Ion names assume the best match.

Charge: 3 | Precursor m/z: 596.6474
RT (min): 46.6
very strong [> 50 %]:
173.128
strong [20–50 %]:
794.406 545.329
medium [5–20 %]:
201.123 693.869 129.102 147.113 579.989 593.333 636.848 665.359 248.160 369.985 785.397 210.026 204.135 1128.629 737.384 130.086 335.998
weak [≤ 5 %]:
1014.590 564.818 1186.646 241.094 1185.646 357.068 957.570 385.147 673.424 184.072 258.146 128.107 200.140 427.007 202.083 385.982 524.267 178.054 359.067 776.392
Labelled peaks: 147.113 y1 +K | 248.160 y2 +T | 545.329 y5 +PSI | 673.424 y6 +K | 957.570 y10 | 1014.590 y11 +G | 1128.629 y13 +GG | 564.818 y13 2+ | 1185.646 y14 +G | 593.333 y14 2+ | 636.848 y15 2+ +S | 665.359 y16 2+ +G | 693.869 y17 2+ +G | 737.384 y18 2+ +S | 794.406 y20 2+ +GG | 201.123 b2 +SI | 258.146 b3 +G | 129.102 y1-H2O | 130.086 y1-NH3 | 785.397 y20-H2O 2+ | 173.128 a2 | 184.072 internal-GGS-H2O | 202.083 internal-GGS | 1186.646 y14 iso1
Possible sequences:
1) SIGGSGGSGGGGGGGLKPSITK [almost certain]
Mods: none
Formula: C73H126N24O28
Mass error: +1.7 ppm
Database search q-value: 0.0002
Protein match: Ras/Rap GTPase-activating protein SynGAP (SYNGAP1, Q96PV0)
Residues: 1114-1135
Measured neutral mass: 1786.920 Da
Residues whose order the peaks leave open: S1-I2, G13-L16, P18-I20

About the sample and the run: The sample comes from Homo sapiens. Digestion: trypsin. Fragmentation type: HCD.